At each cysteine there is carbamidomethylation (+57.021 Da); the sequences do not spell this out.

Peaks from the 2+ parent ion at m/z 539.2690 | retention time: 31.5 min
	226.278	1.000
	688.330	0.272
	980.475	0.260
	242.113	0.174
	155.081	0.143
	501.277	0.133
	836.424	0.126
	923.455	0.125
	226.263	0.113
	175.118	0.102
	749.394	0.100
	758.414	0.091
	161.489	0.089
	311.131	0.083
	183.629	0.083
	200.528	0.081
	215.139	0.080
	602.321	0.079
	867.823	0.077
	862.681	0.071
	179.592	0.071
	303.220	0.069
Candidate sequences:
1. PGSSFTPTQR | firm, 99%
Modified residues: none
Chemical formula: C46H72N14O16
Mass error: -1.5 ppm
Cleavages seen: 7 of 9
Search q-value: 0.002
Protein's organism: Chlamydomonas reinhardtii
Ion assignments: 155.081 = b2; 175.118 = y1; 242.113 = b3; 311.131 = b4-H2O; 501.277 = y4; 602.321 = y5; 749.394 = y6; 836.424 = y7; 923.455 = y8; 980.475 = y9

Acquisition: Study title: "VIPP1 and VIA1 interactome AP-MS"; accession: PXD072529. Organisms in this study: Synechocystis sp. PCC 6803 and Chlamydomonas reinhardtii. Recorded for this sample: extract: co-immunoprecipitation eluate, in-gel trypsin digest. Enzyme: trypsin. The data were collected using HCD fragmentation.